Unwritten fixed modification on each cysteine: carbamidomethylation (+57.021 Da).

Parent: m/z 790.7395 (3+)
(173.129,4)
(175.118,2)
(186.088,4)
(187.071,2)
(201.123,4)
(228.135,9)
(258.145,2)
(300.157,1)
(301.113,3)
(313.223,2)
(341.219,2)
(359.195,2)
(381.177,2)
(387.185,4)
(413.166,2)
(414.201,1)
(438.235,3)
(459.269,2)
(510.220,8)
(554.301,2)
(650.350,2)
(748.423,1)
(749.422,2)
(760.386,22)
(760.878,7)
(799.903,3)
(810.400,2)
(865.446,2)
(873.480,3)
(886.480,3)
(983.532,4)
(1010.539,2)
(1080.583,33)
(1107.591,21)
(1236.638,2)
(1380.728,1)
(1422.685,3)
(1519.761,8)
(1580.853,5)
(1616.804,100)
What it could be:
1. GGLINADLPPGEEPHITAEVANR	99%
Theoretical neutral mass: 2369.1975 Da
Mass error: -0.4 ppm
Intensity explained: 74%
Cleavages seen: 13 of 22
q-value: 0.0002
Protein match: Protein FAM49B (LOC113501570, A0A7E5WCY2)
Location: 169-191
Species: Trichoplusia ni
Observed mass: 2369.197 Da
Order taken from the database: G1-L3, N5-D7, G11-E12, T17-E19, V20-N22
Ions assigned: 175.12 is y1, 459.27 is y4, 760.39 is y7, 873.48 is y8, 1010.54 is y9, 1107.59 is y10, 554.30 is y10(2+), 1236.64 is y11, 1422.69 is y13, 1519.76 is y14, 1616.80 is y15, 865.45 is y16(2+), 228.14 is b3, 341.22 is b4, 799.90 is y15-H2O(2+), 438.24 is b5-NH3, 313.22 is a4, 186.09 is NA internal, 187.07 is AD internal, 300.16 is ADL internal, 301.11 is NAD internal, 381.18 is PPGE internal, 413.17 is PGEE internal, 414.20 is INAD internal, 510.22 is PPGEE internal

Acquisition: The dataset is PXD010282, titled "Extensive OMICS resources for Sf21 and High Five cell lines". Species in the dataset: Spodoptera frugiperda and Trichoplusia ni. Sample conditions: strain: High Five; material: cells; extract: tryptic peptides, high pH reversed-phase prefractionated; method: MaxQuant Andromeda peak list, HCD FTMS. The digest was prepared with trypsin. Note that fragments of known charge are reported as if singly charged.